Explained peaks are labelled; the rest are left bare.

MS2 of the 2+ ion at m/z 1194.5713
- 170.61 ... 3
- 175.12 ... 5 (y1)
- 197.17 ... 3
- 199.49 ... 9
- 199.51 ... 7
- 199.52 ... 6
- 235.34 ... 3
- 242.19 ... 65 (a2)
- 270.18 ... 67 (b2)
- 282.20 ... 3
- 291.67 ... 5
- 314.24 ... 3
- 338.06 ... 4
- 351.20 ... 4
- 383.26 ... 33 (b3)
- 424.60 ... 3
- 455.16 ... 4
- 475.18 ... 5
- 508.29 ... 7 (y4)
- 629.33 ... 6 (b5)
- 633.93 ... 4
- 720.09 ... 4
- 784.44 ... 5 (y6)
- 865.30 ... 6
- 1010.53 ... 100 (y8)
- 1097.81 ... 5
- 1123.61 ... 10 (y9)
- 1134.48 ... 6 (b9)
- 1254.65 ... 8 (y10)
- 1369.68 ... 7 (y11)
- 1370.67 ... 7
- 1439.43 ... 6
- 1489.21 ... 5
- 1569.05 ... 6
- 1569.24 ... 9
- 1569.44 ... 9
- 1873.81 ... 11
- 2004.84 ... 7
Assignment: [+57.0215]-VLIMDTC[+57.0215]EDMIPEYLSFVR (prob. 70%)
Neutral mass: 2387.128 Da

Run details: The biological material was derived from Schistosoma mansoni. Recorded for this sample: material: esophageal fragment; time: adult, 45 days after mouse infection. The enzyme used for digestion was trypsin.